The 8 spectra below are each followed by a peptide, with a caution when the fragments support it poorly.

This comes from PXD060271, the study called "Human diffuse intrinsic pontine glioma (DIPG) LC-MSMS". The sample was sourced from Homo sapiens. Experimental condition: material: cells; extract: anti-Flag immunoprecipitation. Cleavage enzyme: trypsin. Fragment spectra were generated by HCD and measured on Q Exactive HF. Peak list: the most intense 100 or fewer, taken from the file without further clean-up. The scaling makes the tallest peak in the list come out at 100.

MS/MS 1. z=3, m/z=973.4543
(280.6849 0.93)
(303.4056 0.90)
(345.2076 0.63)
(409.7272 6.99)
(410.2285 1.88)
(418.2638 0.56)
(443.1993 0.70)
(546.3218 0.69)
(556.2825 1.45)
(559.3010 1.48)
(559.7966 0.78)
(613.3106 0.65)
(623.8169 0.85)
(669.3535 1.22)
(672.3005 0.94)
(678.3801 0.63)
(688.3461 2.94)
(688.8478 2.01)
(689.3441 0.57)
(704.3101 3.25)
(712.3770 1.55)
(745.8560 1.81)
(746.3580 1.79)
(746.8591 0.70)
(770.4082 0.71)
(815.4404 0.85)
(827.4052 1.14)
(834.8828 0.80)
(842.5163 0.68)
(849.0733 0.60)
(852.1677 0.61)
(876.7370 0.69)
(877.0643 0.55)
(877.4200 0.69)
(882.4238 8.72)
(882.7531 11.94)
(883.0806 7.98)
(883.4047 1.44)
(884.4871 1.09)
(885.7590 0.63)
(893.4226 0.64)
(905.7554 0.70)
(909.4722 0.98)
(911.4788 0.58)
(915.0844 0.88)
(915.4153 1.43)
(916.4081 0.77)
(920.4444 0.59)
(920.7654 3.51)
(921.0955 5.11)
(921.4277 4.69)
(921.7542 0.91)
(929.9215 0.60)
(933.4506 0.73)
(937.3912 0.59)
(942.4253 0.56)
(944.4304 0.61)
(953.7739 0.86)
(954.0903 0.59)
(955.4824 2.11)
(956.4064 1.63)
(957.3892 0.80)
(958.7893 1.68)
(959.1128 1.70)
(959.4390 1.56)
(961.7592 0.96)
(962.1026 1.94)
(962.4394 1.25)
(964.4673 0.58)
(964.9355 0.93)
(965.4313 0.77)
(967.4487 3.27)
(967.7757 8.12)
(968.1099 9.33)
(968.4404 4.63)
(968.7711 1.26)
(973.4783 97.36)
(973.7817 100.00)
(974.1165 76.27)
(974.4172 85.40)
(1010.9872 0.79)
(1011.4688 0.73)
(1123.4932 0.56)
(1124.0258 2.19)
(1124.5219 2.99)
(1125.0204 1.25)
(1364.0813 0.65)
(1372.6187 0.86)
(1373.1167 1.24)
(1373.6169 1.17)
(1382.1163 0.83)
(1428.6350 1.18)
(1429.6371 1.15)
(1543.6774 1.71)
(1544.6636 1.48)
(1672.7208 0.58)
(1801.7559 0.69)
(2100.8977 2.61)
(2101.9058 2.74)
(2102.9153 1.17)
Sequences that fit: {"ASN[+0.9840]GNARPETVTNDDEEALDEETKRR": 0.80, "ASNGN[+0.9840]ARPETVTNDDEEALDEETKRR": 0.10}
The fragments leave the site open.
Fragment ions for the first candidate:
280.6849 y4²⁺
345.2076 y5²⁺
409.7272 y6²⁺
410.2285 y6²⁺+i
559.3010 y9²⁺
623.8169 y10²⁺
672.3005 b7
688.3461 y11²⁺
688.8478 y11²⁺+i
689.3441 y11²⁺+2i
745.8560 y12²⁺
746.3580 y12²⁺+i
746.8591 y12²⁺+2i
882.4238 y23³⁺
882.7531 y23³⁺+i
883.0806 y23³⁺+2i
920.7654 y24³⁺
921.0955 y24³⁺+i
921.4277 y24³⁺+2i
921.7542 y24³⁺+3i
967.4487 parent-H2O³⁺
967.7757 parent-NH3³⁺
968.1099 parent-NH3³⁺+i
968.4404 parent-NH3³⁺+2i
968.7711 parent-NH3³⁺+3i
1010.9872 y17²⁺
1124.0258 y19²⁺
1124.5219 y19²⁺+i
1125.0204 y19²⁺+2i
1364.0813 b25-NH3²⁺
1372.6187 b25²⁺
1373.1167 b25²⁺+i
1373.6169 b25²⁺+2i
1428.6350 b14
1429.6371 b14+i
1543.6774 b15
1672.7208 b16
1801.7559 b17
2100.8977 b20
2101.9058 b20+i
2102.9153 b20+2i

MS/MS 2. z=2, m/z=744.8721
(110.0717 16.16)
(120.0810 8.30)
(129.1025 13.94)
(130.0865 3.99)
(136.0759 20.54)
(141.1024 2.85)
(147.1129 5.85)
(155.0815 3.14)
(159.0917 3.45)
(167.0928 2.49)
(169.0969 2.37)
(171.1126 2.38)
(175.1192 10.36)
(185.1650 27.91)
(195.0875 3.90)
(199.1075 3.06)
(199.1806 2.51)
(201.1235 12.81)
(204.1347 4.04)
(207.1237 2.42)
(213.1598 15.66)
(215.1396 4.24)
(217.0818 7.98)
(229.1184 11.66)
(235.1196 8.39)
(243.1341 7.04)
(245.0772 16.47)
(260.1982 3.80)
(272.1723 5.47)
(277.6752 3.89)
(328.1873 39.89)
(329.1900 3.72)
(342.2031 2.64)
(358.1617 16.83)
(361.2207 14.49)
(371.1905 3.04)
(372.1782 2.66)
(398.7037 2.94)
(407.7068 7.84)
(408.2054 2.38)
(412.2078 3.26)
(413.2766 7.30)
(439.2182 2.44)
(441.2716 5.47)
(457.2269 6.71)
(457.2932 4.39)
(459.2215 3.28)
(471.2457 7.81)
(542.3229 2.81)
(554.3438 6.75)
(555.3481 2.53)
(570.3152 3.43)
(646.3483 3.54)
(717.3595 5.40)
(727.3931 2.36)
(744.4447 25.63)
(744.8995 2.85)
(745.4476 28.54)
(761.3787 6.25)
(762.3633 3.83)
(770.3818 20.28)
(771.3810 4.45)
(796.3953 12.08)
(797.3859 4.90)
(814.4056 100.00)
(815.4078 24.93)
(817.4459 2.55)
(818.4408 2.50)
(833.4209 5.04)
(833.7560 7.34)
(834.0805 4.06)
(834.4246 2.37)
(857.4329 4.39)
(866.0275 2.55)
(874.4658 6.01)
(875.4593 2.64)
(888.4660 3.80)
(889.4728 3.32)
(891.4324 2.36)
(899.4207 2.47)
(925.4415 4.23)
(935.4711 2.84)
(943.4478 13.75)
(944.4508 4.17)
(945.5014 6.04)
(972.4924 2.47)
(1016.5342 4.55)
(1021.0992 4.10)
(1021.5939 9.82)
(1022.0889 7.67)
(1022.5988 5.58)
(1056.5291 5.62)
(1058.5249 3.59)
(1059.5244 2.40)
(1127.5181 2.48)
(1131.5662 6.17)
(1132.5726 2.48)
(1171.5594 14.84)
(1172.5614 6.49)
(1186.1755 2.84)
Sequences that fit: {"DEIDAALDNTNIGK": 0.90}
Fragment ions:
129.1025 y1-H2O
130.0865 y1-NH3
147.1129 y1
204.1347 y2
217.0818 a2
245.0772 b2
358.1617 b3
646.3483 y6
761.3787 y7
857.4329 y8-NH3
874.4658 y8
945.5014 y9
1016.5342 y10
1131.5662 y11
1132.5726 y11+i

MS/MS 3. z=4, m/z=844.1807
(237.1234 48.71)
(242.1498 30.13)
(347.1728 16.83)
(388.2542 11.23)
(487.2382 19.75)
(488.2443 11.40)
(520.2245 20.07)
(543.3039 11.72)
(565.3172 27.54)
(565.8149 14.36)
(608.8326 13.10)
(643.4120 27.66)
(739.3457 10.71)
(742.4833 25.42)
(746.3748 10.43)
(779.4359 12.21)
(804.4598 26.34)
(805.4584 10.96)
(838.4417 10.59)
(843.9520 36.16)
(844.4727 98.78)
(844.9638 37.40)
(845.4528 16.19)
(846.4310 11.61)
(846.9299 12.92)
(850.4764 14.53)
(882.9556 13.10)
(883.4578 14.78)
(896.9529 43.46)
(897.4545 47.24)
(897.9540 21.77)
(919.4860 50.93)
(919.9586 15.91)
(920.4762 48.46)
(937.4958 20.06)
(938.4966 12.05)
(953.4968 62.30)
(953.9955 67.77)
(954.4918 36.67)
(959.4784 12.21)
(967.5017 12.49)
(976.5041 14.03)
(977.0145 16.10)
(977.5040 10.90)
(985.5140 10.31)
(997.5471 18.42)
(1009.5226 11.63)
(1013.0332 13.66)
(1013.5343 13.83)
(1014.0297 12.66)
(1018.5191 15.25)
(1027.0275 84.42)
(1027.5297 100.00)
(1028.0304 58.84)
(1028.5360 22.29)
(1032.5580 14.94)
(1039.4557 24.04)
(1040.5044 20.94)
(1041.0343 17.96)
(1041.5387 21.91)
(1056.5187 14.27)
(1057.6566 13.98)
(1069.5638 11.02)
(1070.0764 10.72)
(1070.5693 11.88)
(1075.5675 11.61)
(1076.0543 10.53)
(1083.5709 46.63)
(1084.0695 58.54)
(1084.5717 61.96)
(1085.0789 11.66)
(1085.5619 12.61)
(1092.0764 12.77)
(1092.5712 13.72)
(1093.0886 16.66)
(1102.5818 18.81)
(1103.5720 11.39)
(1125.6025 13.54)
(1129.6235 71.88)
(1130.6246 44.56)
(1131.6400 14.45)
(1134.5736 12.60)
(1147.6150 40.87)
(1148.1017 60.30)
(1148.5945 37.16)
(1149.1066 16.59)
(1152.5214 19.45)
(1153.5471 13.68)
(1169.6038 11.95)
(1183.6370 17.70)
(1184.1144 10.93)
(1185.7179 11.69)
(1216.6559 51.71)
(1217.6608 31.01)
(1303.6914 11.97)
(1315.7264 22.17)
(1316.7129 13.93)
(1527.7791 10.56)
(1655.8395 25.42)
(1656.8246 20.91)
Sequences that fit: {"PHDIFEANDLFENGNM[+15.9949]TQVQTTLVALAGLAK": 0.90}
Fragment ions:
388.2542 y4
520.2245 b9²⁺
643.4120 y7
739.3457 b6
742.4833 y8
1039.4557 b9
1057.6566 y11
1102.5818 y21-H2O²⁺
1152.5214 b10
1185.7179 y12

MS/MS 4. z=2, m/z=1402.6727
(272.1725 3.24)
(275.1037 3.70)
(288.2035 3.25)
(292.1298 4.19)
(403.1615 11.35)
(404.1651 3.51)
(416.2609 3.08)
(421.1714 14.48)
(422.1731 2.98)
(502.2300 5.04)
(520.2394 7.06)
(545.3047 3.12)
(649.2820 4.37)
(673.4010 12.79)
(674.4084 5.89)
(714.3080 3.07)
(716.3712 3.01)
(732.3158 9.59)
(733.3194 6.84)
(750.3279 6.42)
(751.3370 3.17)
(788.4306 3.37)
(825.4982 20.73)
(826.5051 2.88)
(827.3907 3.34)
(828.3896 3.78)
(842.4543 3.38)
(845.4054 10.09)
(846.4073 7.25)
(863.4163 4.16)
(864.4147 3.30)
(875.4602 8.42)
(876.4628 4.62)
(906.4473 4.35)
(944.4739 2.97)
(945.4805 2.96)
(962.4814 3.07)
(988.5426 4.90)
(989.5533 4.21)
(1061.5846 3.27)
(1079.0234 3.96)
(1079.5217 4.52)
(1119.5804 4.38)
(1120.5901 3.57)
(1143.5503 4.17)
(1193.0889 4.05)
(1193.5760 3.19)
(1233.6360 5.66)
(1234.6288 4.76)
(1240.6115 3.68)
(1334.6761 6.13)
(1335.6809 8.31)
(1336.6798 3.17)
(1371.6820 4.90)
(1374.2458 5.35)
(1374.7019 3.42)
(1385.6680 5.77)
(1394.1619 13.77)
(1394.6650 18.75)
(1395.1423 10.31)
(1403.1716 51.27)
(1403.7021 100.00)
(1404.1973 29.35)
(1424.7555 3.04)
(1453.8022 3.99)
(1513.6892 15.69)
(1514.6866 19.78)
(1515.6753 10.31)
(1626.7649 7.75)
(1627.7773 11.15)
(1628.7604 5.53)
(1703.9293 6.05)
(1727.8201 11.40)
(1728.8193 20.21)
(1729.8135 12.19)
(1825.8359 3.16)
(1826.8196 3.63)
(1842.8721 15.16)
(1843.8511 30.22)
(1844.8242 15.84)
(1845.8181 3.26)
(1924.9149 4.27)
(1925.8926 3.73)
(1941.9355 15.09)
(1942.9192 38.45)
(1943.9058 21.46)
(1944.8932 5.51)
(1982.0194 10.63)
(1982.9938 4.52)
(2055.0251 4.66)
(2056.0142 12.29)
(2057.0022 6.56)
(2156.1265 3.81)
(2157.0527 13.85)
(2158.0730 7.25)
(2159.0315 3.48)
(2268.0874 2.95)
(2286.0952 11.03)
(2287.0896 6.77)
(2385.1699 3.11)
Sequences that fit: {"EYQVETIVDTLC[+57.0215]TNM[+15.9949]LSDKEQLR as its M+3 isotope": 0.70, "EYQVETIVDTLC[+57.0215]TN[+0.9840]M[+15.9949]LSDKEQLR as its M+2 isotope": 0.30}
The extra dalton could be deamidation or an isotope peak.
Fragment ions for the first candidate:
275.1037 b2-H2O
288.2035 y2
403.1615 b3-H2O
404.1651 b3-H2O+i
416.2609 y3
421.1714 b3
422.1731 b3+i
502.2300 b4-H2O
520.2394 b4
545.3047 y4
649.2820 b5
673.4010 y5
674.4084 y5+i
732.3158 b6-H2O
733.3194 b6-H2O+i
750.3279 b6
751.3370 b6+i
788.4306 y6
845.4054 b7-H2O
846.4073 b7-H2O+i
863.4163 b7
864.4147 b7+i
875.4602 y7
876.4628 y7+i
944.4739 b8-H2O
945.4805 b8-H2O+i
962.4814 b8
988.5426 y8
989.5533 y8+i

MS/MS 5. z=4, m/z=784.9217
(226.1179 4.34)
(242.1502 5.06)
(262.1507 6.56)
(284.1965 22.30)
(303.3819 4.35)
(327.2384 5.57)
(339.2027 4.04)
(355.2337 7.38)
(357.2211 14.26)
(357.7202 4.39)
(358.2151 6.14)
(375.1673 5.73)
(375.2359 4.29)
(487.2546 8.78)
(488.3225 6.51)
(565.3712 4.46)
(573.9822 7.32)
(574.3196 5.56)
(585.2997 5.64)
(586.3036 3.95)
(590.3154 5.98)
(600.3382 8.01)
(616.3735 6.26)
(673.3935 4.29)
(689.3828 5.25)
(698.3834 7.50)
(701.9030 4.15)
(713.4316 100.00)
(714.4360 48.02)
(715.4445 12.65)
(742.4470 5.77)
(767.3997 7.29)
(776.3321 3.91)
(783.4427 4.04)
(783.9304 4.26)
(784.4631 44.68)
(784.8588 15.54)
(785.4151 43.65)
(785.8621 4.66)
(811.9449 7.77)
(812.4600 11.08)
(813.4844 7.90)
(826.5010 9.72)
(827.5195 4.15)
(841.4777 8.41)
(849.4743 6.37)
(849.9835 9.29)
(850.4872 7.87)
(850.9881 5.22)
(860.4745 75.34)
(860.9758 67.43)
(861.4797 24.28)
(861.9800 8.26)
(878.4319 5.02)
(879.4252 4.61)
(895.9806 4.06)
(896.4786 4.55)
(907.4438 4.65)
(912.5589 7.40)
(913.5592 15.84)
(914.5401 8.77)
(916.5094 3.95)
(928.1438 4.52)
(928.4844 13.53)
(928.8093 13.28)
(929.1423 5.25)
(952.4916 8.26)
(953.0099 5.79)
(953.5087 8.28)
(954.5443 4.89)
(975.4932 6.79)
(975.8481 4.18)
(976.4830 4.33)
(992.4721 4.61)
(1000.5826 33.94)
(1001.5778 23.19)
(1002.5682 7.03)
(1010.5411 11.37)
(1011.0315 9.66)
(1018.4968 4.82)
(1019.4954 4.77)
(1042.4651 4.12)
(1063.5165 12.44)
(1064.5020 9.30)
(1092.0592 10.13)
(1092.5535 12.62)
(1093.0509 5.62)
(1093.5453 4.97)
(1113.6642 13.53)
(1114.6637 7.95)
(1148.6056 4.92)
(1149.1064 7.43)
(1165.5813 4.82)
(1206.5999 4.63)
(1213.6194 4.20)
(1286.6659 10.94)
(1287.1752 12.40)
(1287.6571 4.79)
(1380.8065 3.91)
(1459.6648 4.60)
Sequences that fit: no reliable match

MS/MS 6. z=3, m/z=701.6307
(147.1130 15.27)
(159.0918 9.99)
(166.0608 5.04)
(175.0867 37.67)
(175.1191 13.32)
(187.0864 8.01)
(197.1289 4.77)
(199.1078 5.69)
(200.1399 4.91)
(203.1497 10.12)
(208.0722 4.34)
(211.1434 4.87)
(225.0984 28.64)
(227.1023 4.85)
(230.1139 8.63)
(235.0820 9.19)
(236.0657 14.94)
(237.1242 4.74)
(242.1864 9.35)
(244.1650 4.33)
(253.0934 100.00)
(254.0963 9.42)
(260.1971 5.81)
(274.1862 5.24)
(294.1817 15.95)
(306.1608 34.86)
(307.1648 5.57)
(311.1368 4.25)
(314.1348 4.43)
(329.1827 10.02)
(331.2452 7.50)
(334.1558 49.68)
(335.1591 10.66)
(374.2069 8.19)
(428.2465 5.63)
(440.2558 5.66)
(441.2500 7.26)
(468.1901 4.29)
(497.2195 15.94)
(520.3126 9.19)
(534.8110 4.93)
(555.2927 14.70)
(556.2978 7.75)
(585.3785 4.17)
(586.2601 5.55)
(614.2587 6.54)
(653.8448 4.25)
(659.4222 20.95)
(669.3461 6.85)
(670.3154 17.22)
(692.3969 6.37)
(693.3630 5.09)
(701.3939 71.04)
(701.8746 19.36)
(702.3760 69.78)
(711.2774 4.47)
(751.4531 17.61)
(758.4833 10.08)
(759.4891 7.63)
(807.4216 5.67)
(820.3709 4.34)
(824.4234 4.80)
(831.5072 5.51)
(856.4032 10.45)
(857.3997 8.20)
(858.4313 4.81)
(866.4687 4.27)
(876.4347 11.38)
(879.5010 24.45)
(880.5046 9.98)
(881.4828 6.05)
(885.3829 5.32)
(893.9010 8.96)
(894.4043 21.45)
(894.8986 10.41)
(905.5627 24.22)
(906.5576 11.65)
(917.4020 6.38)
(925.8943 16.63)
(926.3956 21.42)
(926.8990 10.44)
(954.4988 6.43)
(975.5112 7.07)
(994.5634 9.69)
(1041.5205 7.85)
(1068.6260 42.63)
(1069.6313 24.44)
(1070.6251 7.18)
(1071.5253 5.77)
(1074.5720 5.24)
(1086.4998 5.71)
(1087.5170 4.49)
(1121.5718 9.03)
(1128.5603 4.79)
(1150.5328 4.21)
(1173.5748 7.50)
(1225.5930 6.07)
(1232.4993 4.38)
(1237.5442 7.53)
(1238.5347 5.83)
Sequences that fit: {"DHPESYHSFM[+15.9949]WN[+0.9840]NFFK": 0.95}
Fragment ions:
147.1130 y1
159.0918 immonium W
225.0984 a2
235.0820 b2-H2O
253.0934 b2
254.0963 b2+i
294.1817 y2
314.1348 internal PES
441.2500 y3
468.1901 b8-H2O²⁺
555.2927 y4
556.2978 y4+i
614.2587 internal PESYH
670.3154 y5
711.2774 b6-H2O
856.4032 y6
857.3997 y6+i
893.9010 y14-CH4SO²⁺
925.8943 y14²⁺
926.3956 y14²⁺+i
926.8990 y14²⁺+2i
1086.4998 y8-CH4SO
1237.5442 y9

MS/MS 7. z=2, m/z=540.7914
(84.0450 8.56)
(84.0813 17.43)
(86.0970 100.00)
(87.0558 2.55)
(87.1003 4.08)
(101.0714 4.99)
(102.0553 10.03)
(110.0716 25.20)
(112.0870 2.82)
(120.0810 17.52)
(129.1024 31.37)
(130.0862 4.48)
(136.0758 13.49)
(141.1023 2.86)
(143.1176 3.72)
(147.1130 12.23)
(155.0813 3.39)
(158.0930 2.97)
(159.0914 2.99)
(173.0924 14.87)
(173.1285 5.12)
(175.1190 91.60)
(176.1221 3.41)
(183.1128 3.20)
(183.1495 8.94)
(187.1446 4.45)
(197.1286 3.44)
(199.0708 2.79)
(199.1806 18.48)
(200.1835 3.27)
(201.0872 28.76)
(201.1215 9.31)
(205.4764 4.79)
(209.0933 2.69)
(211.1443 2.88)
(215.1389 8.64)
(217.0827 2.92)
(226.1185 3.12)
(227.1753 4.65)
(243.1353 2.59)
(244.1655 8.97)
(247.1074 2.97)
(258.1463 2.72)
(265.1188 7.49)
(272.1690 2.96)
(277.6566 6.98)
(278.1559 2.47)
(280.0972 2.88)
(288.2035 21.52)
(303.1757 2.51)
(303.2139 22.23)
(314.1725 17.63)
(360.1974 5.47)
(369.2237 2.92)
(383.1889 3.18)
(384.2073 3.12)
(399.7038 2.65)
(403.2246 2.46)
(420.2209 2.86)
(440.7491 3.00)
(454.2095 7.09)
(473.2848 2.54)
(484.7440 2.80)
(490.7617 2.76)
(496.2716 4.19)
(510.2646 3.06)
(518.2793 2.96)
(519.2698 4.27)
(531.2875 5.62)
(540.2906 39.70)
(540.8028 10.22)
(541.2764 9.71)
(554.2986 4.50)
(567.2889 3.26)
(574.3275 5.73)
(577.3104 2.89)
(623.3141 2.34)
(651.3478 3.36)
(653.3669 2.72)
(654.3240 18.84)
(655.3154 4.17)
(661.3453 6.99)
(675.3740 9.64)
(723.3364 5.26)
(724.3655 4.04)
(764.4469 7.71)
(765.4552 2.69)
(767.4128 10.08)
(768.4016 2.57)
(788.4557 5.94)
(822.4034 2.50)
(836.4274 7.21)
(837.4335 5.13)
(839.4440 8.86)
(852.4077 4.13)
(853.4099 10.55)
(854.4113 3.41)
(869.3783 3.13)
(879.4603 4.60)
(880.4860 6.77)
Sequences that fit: {"AEIISLC[+47.9847]KR": 0.90}
Fragment ions:
84.0450 immonium E-H2O
84.0813 immonium K-NH3
86.0970 immonium L/I
87.1003 immonium L/I+i
102.0553 immonium E
112.0870 immonium R-NH3
158.0930 y1-NH3
173.0924 a2
173.1285 internal IS-CO
175.1190 y1
176.1221 y1+i
183.1128 internal IS-H2O
199.1806 internal II-CO
200.1835 internal II-CO+i
201.0872 b2
201.1215 internal IS
215.1389 internal EI-CO
227.1753 internal II
243.1353 internal EI
280.0972 internal C[+47.9847]K
303.2139 y2
314.1725 b3
384.2073 y6²⁺
440.7491 y7²⁺
454.2095 y3
496.2716 b5-H2O
567.2889 y4
654.3240 y5
767.4128 y6
880.4860 y7

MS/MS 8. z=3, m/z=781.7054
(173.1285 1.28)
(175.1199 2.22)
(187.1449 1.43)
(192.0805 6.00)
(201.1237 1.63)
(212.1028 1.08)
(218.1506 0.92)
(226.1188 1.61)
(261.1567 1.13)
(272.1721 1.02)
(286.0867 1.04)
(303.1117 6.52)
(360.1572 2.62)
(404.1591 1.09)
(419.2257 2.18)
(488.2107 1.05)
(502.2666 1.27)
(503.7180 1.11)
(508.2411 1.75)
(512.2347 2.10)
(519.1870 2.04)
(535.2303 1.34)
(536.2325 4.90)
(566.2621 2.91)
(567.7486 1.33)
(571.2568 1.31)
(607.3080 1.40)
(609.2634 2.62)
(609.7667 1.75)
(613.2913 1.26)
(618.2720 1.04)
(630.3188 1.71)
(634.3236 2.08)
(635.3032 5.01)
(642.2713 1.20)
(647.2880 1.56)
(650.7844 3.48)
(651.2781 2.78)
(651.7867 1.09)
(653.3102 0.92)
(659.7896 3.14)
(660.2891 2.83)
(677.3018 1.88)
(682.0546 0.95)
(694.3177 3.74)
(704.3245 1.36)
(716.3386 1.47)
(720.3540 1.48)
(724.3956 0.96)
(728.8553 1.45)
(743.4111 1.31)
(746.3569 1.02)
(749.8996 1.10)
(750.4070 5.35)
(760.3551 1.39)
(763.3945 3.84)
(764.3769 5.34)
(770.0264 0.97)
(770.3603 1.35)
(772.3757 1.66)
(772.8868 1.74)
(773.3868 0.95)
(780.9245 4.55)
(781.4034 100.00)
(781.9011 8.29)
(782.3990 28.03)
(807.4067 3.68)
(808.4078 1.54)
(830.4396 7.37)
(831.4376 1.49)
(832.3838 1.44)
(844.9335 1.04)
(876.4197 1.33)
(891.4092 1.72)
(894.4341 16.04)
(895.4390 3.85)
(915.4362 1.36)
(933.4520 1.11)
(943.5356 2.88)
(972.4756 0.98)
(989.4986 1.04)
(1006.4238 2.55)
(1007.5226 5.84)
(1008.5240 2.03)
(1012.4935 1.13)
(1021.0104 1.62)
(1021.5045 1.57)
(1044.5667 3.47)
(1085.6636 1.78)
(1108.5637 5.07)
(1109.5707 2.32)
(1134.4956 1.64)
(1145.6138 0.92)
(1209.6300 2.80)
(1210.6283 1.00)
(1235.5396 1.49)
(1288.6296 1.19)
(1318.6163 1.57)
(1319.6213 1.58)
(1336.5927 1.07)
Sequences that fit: {"[+43.0058]-MQTDKPFDQTTISLQM[+15.9949]GTNK": 0.40}
Fragment ions:
173.1285 internal IS-CO
201.1237 internal IS
261.1567 y2
286.0867 b2-NH3
303.1117 b2
360.1572 internal PFD
404.1591 b3
419.2257 y4
502.2666 y5-CH4SO
503.7180 b8²⁺
519.1870 b4
566.2621 y5
567.7486 b9²⁺
609.2634 b10-H2O²⁺
609.7667 b10-H2O²⁺+i
618.2720 b10²⁺
630.3188 y6-CH4SO
647.2880 b5
659.7896 b11-H2O²⁺
660.2891 b11-H2O²⁺+i
677.3018 y6-NH3
694.3177 y6
716.3386 b12-H2O²⁺
743.4111 y7-CH4SO
760.3551 b13-NH3²⁺
807.4067 y7
808.4078 y7+i
830.4396 y8-CH4SO
831.4376 y8-CH4SO+i
876.4197 y8-H2O
891.4092 b7
894.4341 y8
895.4390 y8+i
989.4986 y9-H2O
1006.4238 b8
1007.5226 y9
1008.5240 y9+i
1012.4935 y18-NH3²⁺
1021.0104 y18²⁺
1021.5045 y18²⁺+i
1044.5667 y10-CH4SO
1108.5637 y10
1109.5707 y10+i
1134.4956 b9
1145.6138 y11-CH4SO
1209.6300 y11
1210.6283 y11+i
1235.5396 b10
1336.5927 b11